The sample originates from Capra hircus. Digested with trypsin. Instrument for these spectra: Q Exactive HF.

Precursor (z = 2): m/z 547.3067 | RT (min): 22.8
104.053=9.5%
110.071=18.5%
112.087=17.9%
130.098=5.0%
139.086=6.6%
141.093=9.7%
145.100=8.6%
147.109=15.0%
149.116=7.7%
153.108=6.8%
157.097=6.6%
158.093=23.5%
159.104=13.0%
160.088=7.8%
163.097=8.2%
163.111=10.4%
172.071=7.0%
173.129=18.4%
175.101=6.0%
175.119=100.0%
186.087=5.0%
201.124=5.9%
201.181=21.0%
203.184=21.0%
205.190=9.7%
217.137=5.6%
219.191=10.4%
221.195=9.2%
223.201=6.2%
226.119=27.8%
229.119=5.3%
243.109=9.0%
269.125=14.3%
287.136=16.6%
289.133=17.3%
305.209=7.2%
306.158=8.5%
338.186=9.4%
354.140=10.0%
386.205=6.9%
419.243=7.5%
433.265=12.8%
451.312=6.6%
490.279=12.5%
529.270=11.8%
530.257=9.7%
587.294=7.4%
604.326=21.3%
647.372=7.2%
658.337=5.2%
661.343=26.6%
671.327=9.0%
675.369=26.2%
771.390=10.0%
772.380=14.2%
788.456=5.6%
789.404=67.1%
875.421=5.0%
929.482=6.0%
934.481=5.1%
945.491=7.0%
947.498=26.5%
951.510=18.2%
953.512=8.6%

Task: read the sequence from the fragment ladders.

Converting the precursor at m/z 547.3067 (2+) to neutral mass gives 1092.599 Da.

y series from the C-terminal end, starting value H2O + H+ (19.018):
y1 175.119: +156.101 = R
y2 306.158: +131.039 = M
y3 419.243: +113.085 = L/I
y4 490.279: +71.036 = A
y6 661.343: +171.064 = a gap that could be G + N
Gap from the last y ion to MH+: 432.26 = Q with the terminal +304.21

b ions read from the N-terminal end; the starting point is a proton (1.007):
b1 433.265: +432.258 = Q with the terminal +304.21
b3 604.326: +171.061 = a gap that could be G + N
b4 675.369: +71.043 = A
b5 788.456: +113.087 = L/I
Delta (MH+ - H2O - last b): 287.14 = a gap that could be M + R, or T + W

Combined: [+304.2054]-Q{171.061}ALMR. These steps give only the mass of each gap. Leu and Ile weigh the same, so both are written L.

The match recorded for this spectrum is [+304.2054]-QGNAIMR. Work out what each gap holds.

171.061: GN, 171.064 by calculation
Its calculated mass is 1092.602 Da, and the precursor gives 1092.599.

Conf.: probable, 95%
Peak assignments: 175.119 is y1+; 306.158 is y2+; 419.243 is y3+; 490.279 is y4+; 661.343 is y6+; 433.265 is b1+; 604.326 is b3+; 675.369 is b4+; 788.456 is b5+; 158.093 is y1-NH3+; 289.133 is y2-NH3+; 587.294 is y5-NH3+; 658.337 is b4-NH3+; 647.372 is a4+; 243.109 is internal-GNA; 104.053 is imm. M; 112.087 is imm. R-NH3; 305.209 is tag ion